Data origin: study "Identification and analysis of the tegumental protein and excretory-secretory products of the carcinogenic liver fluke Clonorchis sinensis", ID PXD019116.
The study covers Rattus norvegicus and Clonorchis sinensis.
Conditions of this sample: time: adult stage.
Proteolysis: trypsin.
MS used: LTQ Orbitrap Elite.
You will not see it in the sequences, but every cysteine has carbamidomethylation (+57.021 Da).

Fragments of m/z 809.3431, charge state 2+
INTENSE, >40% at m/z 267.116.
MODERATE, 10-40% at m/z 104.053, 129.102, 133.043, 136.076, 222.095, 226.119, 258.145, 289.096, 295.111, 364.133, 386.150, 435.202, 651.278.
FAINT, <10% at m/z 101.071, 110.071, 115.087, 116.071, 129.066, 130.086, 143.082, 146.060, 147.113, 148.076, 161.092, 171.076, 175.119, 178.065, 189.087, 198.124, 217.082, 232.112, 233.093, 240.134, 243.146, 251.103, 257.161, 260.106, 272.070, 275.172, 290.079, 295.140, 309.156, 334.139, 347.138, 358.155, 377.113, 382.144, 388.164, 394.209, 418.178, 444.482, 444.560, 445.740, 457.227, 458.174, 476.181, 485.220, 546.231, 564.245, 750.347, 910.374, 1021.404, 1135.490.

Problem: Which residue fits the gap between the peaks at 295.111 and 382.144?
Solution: Here the gap is 87.033, a match for serine (S) with its residue mass of 87.032.

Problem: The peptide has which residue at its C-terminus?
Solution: Lysine [K].

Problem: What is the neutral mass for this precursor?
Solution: First m/z − 1.00728, then × 2: 1616.672 Da.

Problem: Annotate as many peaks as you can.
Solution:
a2: 267.116
immonium M: 104.053
immonium Y: 136.076
int. PQ: 226.119
int. PQC: 386.150
b3-H2O: 364.133
b2: 295.111
y5: 651.278
y3: 435.202
y1-H2O: 129.102
immonium C(cam): 133.043
int. QC: 289.096
y2-NH3: 258.145
int. ST-H2O: 171.076
int. PQ-CO: 198.124
y7: 910.374
int. PQCV: 485.220
immonium Q: 101.071
int. EC-H2O: 272.070
y9: 1135.490
b3: 382.144
y4: 564.245
y1: 147.113
y6: 750.347
int. CV: 260.106
int. CV-CO: 232.112
int. SEC: 377.113
y2-H2O: 257.161
y2: 275.172
int. YS-H2O: 233.093
int. YS: 251.103
y3-NH3: 418.178
y1-NH3: 130.086
int. SE: 217.082
int. ST-CO: 161.092
int. CVS: 347.138
y8-NH3: 1021.404
int. CVSE: 476.181
y4-H2O: 546.231
int. EC: 290.079
int. ST: 189.087
int. QCV: 388.164

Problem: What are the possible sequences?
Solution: MYSTPQCVSECQK
Chance of being right: 0.99

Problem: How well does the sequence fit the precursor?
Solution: That is an error of +5.2 ppm, since the calculated m/z is 809.3389.

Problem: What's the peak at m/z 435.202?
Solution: At m/z 435.202: y3, corresponding to the last 3 residues (CQK), charge 1+.